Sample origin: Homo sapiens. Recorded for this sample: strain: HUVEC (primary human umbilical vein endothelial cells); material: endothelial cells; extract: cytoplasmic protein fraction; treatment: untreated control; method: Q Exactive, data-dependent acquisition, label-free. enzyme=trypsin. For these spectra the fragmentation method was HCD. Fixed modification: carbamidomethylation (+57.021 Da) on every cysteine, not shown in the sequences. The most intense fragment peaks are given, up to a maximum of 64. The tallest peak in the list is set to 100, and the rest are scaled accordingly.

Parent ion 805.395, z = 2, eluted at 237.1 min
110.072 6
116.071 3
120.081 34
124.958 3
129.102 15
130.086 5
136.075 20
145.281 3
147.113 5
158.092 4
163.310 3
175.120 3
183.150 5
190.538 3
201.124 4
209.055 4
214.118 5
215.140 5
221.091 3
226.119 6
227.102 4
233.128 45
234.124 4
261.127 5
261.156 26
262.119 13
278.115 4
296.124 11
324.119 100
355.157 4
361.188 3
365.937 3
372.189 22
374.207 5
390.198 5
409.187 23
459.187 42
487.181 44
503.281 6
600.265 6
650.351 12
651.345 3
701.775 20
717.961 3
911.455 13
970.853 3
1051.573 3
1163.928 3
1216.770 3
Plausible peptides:
1. [-17.0265]-QDPYLVNFFLENK - 99%
Mods: cyclisation to pyroglutamate on the N-terminus | Elemental formula: C77H108N16O22 | Explained intensity: 73% | Bonds covered: 9 of 12 | From protein: FHF complex subunit HOOK interacting protein 2A (FHIP2A, Q5W0V3) | Position in protein: 164-176 | Species: Homo sapiens
Peak labels: y1 = 147.113; y2 = 261.156; y3 = 390.198; y4 = 503.281; y5 = 650.351; y7 = 911.455; b3 = 324.119; b4 = 487.181; b5 = 600.265; y1-H2O = 129.102; y1-NH3 = 130.086; y3-H2O = 372.189; b2-H2O = 209.055; a3 = 296.124; a4 = 459.187; int VN = 214.118; int NF-CO = 234.124; int NF = 262.119; int VNF = 361.188; int PYL = 374.207; int NFF = 409.187; F immonium = 120.081; Y immonium = 136.075